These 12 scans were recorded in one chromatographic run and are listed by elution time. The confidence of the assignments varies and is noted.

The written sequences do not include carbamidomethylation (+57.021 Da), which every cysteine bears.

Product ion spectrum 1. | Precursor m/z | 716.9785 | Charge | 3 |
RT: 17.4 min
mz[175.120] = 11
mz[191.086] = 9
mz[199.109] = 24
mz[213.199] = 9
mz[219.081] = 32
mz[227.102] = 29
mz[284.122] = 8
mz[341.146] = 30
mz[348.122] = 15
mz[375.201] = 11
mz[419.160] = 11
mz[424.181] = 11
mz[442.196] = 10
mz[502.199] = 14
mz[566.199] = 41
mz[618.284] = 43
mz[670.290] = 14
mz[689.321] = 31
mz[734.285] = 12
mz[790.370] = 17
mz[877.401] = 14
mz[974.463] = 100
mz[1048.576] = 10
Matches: {"M[+15.9949]AEAM[+15.9949]PAPENTPSTAGADAER": "99%"}
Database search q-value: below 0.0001
Ion assignments: {"y10": 974.463, "y6": 618.284, "b5": 566.199, "b2": 219.081, "y7": 689.321, "internal PEN": 341.146, "internal PE": 227.102, "internal TP": 199.109, "y8": 790.370, "b3": 348.122, "y9": 877.401, "b7-CH4SO": 670.290, "b5-CH4SO": 502.199, "b7": 734.285, "y3": 375.201, "b4": 419.160, "y1": 175.120, "internal PENT": 442.196, "a2": 191.086, "b3-CH4SO": 284.122}

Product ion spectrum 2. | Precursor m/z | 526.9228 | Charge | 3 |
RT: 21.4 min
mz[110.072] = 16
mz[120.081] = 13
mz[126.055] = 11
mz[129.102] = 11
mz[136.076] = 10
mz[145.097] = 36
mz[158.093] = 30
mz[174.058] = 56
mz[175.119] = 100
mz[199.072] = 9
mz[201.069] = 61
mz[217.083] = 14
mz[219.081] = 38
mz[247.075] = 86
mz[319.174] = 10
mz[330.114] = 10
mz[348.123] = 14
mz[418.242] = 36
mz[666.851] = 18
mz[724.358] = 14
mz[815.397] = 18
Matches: {"MDTANLTREETAAR": "90%"}
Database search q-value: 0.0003
Ion assignments: {"y1": 175.119, "b2": 247.075, "a2": 219.081, "y4": 418.242, "y1-NH3": 158.093, "y12(2+)": 666.851, "y7-NH3": 815.397, "y13(2+)": 724.358, "internal DT": 217.083, "b3": 348.123, "b3-H2O": 330.114, "internal DT-H2O": 199.072}

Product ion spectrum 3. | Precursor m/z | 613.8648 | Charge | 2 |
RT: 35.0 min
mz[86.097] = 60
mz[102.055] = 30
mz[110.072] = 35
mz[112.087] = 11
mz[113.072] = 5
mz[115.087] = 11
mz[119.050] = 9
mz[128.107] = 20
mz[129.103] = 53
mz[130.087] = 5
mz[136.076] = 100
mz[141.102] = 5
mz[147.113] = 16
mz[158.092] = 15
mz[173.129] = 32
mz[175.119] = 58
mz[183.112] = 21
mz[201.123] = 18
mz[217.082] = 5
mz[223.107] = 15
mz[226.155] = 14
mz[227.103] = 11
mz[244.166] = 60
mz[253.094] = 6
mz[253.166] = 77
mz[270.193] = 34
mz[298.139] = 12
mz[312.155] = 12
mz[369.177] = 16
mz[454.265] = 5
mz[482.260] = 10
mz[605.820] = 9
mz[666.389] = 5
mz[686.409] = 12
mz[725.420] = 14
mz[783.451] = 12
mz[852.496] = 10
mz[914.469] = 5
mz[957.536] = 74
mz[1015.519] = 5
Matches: {"IRPGIESVISR": "45%", "IRPGLESVISR": "45%"}
These differ only by I and L, which have the same mass.
Ion assignments under the best match: {"b2-NH3": 253.166, "y9": 957.536, "imm(L/I)": 86.097, "y1": 175.119, "b2": 270.193, "imm(E)": 102.055, "y1-NH3": 158.092, "imm(R-NH3)": 112.087, "b8": 852.496, "b6": 666.389}

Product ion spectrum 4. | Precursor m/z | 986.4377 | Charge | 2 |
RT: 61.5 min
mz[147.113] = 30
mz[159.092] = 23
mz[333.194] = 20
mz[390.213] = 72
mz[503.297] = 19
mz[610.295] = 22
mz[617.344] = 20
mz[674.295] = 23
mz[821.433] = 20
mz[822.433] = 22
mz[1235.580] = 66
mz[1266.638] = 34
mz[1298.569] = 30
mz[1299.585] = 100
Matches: {"AGQGM[+15.9949]NVSM[+15.9949]QDGFNLGWK": "90%"}
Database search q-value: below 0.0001
Ion assignments: {"y3": 390.213, "y1": 147.113, "y11": 1298.569, "imm(W)": 159.092, "b7": 674.295, "b7-CH4SO": 610.295, "y2": 333.194, "y7": 821.433, "y5": 617.344, "y4": 503.297}

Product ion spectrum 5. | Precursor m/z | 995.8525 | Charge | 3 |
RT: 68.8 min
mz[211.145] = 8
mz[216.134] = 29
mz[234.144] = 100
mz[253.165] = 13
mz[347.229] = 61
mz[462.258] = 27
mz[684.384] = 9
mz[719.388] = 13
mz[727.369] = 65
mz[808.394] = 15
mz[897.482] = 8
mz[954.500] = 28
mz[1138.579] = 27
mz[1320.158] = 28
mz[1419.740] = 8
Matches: {"LRAEAADLGGPSPLVSFRDSPESGIDISK picked at isotope +1": "65%", "LRAEAADLGGASPLVNFRDSPESGIDISK": "20%"}
Another sequence also explains some of the peaks.
Ion assignments under the best match: {"y2": 234.144, "b7": 727.369, "y3": 347.229, "y2-H2O": 216.134, "b10": 954.500, "b12": 1138.579, "y4": 462.258, "y7": 719.388, "b2-NH3": 253.165, "b9": 897.482, "b28(2+)": 1419.740, "internal PL": 211.145}

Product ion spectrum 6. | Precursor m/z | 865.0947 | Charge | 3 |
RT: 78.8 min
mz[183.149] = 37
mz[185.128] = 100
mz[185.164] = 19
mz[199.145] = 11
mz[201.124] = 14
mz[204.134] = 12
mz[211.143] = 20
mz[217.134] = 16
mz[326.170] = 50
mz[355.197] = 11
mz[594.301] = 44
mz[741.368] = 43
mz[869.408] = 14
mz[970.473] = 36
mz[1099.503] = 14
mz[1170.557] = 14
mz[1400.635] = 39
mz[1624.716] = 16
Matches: {"LAFPLDIQASHTEAETQFGYQAR": "90%"}
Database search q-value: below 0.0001
Ion assignments: {"b2": 185.128, "internal PLD": 326.170, "y5": 594.301, "y6": 741.368, "y12": 1400.635, "internal PL-CO": 183.149, "y8": 970.473, "internal PL": 211.143, "y14": 1624.716, "y10": 1170.557, "y9": 1099.503}

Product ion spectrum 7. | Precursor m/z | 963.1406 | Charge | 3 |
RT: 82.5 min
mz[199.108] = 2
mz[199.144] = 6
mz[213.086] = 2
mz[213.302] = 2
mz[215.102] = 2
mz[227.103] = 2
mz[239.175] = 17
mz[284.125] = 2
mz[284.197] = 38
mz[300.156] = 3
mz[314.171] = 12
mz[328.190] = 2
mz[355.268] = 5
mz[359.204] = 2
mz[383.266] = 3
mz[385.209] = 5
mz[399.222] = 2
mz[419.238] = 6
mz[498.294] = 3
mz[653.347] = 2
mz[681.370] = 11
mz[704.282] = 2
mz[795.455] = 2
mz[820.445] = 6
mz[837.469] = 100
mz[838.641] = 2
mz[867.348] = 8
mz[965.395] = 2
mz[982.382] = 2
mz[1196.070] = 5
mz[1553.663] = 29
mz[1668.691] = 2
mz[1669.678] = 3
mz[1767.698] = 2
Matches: {"IAVVDPEGSAFYDGWAGTVDPPAGRPSR": "60%"}
Ion assignments: {"y8": 837.469, "b3": 284.197, "internal VVD": 314.171, "internal VV": 199.144, "y8(2+)": 419.238, "y8-NH3": 820.445, "a4": 355.268, "internal AVVD": 385.209, "b5": 498.294, "b4": 383.266, "internal PEG": 284.125, "internal PE-CO": 199.108, "internal VD": 215.102, "internal DP": 213.086, "y3": 359.204, "internal PE": 227.103}

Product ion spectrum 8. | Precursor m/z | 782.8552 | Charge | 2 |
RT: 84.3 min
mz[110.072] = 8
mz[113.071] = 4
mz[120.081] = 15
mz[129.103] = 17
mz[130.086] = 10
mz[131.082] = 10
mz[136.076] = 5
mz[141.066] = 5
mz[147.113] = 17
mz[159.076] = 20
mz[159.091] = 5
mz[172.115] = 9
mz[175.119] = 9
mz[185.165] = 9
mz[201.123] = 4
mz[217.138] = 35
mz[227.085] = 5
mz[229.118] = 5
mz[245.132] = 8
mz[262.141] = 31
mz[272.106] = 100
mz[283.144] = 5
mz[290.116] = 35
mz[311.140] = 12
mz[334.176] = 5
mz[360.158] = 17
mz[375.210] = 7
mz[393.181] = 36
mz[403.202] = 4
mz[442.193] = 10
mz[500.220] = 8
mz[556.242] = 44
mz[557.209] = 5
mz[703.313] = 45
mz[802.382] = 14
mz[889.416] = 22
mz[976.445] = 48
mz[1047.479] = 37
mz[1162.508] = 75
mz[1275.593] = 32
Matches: {"GTMLDASSVFYMDK": "99%"}
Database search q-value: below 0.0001
Ion assignments: {"b3-H2O": 272.106, "y10": 1162.508, "y8": 976.445, "y5": 703.313, "y4": 556.242, "y9": 1047.479, "y3": 393.181, "internal ML-CO": 217.138, "b3": 290.116, "y11": 1275.593, "y2": 262.141, "y7": 889.416, "b2": 159.076, "y1-H2O": 129.103, "y1": 147.113, "internal MLD": 360.158, "imm(F)": 120.081, "y6": 802.382, "internal FY": 311.140, "a2": 131.082, "y1-NH3": 130.086, "internal ML": 245.132, "b5-H2O": 500.220, "imm(Y)": 136.076, "internal LD": 229.118, "internal FY-CO": 283.144, "internal FYMD": 557.209, "b2-H2O": 141.066, "internal SVF": 334.176, "b4": 403.202, "internal LD-CO": 201.123}

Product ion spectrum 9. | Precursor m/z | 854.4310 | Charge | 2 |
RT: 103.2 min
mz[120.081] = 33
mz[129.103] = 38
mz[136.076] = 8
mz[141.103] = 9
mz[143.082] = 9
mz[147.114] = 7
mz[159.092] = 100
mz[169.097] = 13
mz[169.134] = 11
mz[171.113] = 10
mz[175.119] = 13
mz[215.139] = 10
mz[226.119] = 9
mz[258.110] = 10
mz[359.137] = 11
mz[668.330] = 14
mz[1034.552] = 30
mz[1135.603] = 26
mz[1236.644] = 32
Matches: {"GDWLTTGPLVSAFESK": "90%"}
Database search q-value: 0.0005
Ion assignments: {"imm(W)": 159.092, "y1-H2O": 129.103, "imm(F)": 120.081, "y12": 1236.644, "y10": 1034.552, "y11": 1135.603, "y6": 668.330, "b3": 359.137, "internal LT": 215.139, "y1": 147.114}

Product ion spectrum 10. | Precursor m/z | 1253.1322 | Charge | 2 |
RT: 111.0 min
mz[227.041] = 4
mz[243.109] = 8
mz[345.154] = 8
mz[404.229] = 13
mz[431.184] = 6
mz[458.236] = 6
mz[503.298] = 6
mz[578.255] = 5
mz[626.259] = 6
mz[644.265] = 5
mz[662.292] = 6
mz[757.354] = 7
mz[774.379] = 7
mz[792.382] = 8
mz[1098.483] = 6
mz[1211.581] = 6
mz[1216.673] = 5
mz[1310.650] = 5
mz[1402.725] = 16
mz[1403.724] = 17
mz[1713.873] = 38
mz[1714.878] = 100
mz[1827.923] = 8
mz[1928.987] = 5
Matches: {"STQNFTLPDVGEGLTEAEIVAWK": "90%"}
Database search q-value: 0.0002
Ion assignments: {"y16": 1713.873, "y13 13C": 1403.724, "y13": 1402.725, "y3": 404.229, "b7": 792.382, "b7-H2O": 774.379, "b4": 431.184, "y4": 503.298, "y11": 1216.673, "b5": 578.255}

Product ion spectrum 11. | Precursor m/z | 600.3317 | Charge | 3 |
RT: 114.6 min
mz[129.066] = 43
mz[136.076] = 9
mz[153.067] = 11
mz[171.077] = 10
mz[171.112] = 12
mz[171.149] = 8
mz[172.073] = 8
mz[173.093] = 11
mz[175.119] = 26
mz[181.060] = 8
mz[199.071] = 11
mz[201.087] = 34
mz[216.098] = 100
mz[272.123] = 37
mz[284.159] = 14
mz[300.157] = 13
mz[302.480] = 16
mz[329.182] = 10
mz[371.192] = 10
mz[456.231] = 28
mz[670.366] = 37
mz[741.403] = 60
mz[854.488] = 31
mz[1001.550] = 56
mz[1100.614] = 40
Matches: {"TNLAEAVVFLATLGSHR": "99%"}
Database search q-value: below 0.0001
Ion assignments: {"b2": 216.098, "y7": 741.403, "y9": 1001.550, "y10": 1100.614, "y6": 670.366, "internal AEA": 272.123, "internal AE": 201.087, "y8": 854.488, "y4": 456.231, "y1": 175.119, "internal EAV": 300.157, "internal AV": 171.112, "b2-NH3": 199.071, "internal AT": 173.093, "b3": 329.182, "internal AEAV": 371.192}

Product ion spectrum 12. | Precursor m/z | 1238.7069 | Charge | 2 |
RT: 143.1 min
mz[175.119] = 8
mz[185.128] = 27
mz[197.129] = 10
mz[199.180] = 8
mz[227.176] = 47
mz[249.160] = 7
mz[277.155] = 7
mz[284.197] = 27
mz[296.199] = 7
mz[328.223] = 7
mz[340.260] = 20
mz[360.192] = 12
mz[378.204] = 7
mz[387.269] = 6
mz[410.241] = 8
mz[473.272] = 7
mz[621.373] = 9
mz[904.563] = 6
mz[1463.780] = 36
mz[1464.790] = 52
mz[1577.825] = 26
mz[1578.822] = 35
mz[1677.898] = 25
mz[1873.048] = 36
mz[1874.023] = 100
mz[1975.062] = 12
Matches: {"LLLYTPVVNPAEFDVAIAYLVR": "90%"}
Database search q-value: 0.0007
Ion assignments: {"y13 13C": 1464.790, "b2": 227.176, "y13": 1463.780, "y14 13C": 1578.822, "internal VAI": 284.197, "y14": 1577.825, "b3": 340.260, "internal LYT-H2O": 360.192, "y5": 621.373, "internal PVVN": 410.241, "a2": 199.180, "y1": 175.119, "internal PVV": 296.199, "internal LYT": 378.204, "y3": 387.269, "y8": 904.563}

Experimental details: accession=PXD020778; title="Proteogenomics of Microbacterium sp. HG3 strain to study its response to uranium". The sample originates from Microbacterium sp. The sample: strain: HG3. Proteins were proteolysed with trypsin. Acquisition was done on Q Exactive HF.